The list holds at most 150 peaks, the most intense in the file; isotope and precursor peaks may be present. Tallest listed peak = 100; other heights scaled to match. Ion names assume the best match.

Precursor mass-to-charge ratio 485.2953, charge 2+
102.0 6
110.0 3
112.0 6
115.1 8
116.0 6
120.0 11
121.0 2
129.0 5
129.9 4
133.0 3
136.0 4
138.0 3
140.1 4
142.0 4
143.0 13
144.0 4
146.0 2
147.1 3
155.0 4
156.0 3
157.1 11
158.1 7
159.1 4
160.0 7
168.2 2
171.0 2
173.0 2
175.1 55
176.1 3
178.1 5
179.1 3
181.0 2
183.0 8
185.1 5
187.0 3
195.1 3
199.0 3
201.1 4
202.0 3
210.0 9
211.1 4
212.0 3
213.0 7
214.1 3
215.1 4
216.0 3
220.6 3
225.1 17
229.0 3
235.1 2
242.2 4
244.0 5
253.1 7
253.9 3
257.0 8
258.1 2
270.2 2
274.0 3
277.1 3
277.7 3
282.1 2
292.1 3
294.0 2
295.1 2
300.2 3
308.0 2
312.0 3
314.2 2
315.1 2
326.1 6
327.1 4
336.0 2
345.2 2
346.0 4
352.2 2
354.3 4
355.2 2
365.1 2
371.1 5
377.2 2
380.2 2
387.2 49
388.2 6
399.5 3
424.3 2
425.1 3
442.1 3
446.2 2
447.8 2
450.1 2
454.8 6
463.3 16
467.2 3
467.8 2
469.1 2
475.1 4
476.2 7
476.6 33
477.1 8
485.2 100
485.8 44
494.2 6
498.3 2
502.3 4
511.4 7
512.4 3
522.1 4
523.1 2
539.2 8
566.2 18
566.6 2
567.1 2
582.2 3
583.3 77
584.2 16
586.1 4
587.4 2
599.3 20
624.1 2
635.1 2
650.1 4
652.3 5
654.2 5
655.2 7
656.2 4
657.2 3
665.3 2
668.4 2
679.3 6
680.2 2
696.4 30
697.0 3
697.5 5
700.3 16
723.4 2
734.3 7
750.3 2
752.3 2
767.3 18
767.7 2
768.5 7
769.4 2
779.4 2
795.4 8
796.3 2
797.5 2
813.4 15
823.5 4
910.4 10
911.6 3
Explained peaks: a1+ (129.0), y1-H2O+ (157.1), y1+ (175.1), a2+ (242.2), b2-NH3+ (253.1), b2+ (270.2), y3+ (387.2), y3+ isotope (388.2), parent-H2O++ (476.6), y4+ (502.3), b5-NH3+ (566.2), b5+ (583.3), b5+ isotope (584.2), y5+ (599.3), b6-NH3+ (679.3), b6-NH3+ isotope (680.2), b6+ (696.4), y6+ (700.3), b7+ (795.4), y7+ (813.4)
Interpretation: RLTPDLVR, 99%
PTMs: none; Calculated mass: 968.5767 Da; Precursor mass error: -0.7 ppm; Share of listed intensity explained: 36%; Measured neutral mass: 968.576 Da

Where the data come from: For digestion, trypsin was used. For these spectra the fragmentation method was HCD. Fragment m/z values are accurate only to about 0.5.